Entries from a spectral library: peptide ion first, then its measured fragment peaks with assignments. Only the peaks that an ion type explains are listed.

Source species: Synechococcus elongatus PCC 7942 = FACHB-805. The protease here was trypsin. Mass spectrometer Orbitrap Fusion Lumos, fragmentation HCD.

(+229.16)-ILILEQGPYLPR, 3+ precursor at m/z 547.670
- 112.087 [2] [Imm-R-NH3]
- 136.076 [8] [Imm-Y]
- 155.082 [10] [internal GP]
- 158.093 [4] [y1-NH3]
- 175.119 [12] [y1]
- 186.088 [3] [internal QG]
- 215.140 [4] [internal LE-CO]
- 230.171 [21] [cleaved tag]
- 233.129 [12] [internal PY-CO]
- 240.098 [8] [internal EQ-H2O]
- 243.135 [5] [internal LE]
- 255.146 [23] [y2-NH3]
- 258.109 [3] [internal EQ]
- 261.124 [9] [internal PY]
- 272.172 [34] [y2]
- 315.260 [10] [a1]
- 318.145 [11] [internal GPY]
- 323.190 [13] [y5++]
- 343.255 [31] [b1]
- 368.230 [4] [y3-NH3]
- 374.208 [3] [internal PYL]
- 385.257 [17] [y3]
- 428.344 [6] [a2]
- 456.339 [84] [b2]
- 541.429 [8] [a3]
- 569.424 [100] [b3]
- 645.373 [36] [y5]
- 654.513 [3] [a4]
- 682.508 [40] [b4]
- 702.395 [47] [y6]
- 783.555 [3] [a5]
- 811.550 [21] [b5]
- 813.425 [12] [y7-NH3]
- 830.453 [16] [y7]
- 941.477 [3] [y8-H2O]
- 942.477 [3] [y8-NH3]
- 959.496 [7] [y8]
Confidence: almost certain

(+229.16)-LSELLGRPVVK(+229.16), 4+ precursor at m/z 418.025
- 169.136 [6] [internal PV-CO]
- 197.131 [6] [internal PV]
- 214.132 [6] [internal GR]
- 230.170 [26] [cleaved tag]
- 315.259 [10] [a1]
- 327.214 [13] [internal LGR]
- 336.238 [4] [y4++]
- 343.254 [24] [b1]
- 376.276 [32] [y1]
- 402.292 [5] [a2]
- 412.276 [12] [b2-H2O]
- 430.286 [30] [b2]
- 442.797 [84] [y6++]
- 475.344 [12] [y2]
- 499.339 [100] [y7++]
- 531.335 [22] [a3]
- 541.318 [3] [b3-H2O]
- 555.882 [23] [y8++]
- 559.328 [71] [b3]
- 574.410 [5] [y3]
- 644.415 [4] [a4]
- 671.465 [27] [y4]
- 672.409 [14] [b4]
Confidence: almost certain

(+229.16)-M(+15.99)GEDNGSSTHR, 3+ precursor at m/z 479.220
- 110.071 [18] [Imm-H]
- 156.593 [7] [y2++]
- 158.093 [6] [y1-NH3]
- 175.119 [60] [y1]
- 187.072 [6] [internal GE]
- 207.116 [10] [y3++]
- 230.077 [9] [internal DN]
- 230.170 [15] [cleaved tag]
- 250.632 [20] [y4++]
- 294.148 [9] [y5++]
- 295.152 [14] [y2-NH3]
- 312.178 [42] [y2]
- 322.660 [10] [y6++]
- 370.229 [20] [b2-CH4SO]
- 377.206 [32] [b1]
- 413.226 [53] [y3]
- 434.227 [52] [b2]
- 482.248 [8] [y4-H2O]
- 483.230 [10] [y4-NH3]
- 499.271 [30] [b3-CH4SO]
- 500.257 [100] [y4]
- 535.276 [8] [a3]
- 563.269 [35] [b3]
- 587.290 [45] [y5]
- 614.299 [45] [b4-CH4SO]
- 626.303 [7] [y6-H2O]
- 644.312 [52] [y6]
- 660.288 [6] [b4-H2O]
- 678.297 [35] [b4]
- 728.345 [8] [b5-CH4SO]
- 741.326 [7] [y7-NH3]
- 758.353 [12] [y7]
- 785.360 [8] [b6-CH4SO]
- 792.342 [6] [b5]
- 856.355 [10] [y8-NH3]
Confidence: almost certain

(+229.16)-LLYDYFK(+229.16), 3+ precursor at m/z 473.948
- 120.081 [35] [Imm-F]
- 136.076 [61] [Imm-Y]
- 230.171 [100] [cleaved tag]
- 315.259 [7] [a1]
- 343.254 [25] [b1]
- 376.276 [92] [y1]
- 456.339 [30] [b2]
- 523.345 [21] [y2]
- 619.399 [5] [b3]
- 734.428 [23] [b4]
Confidence: almost certain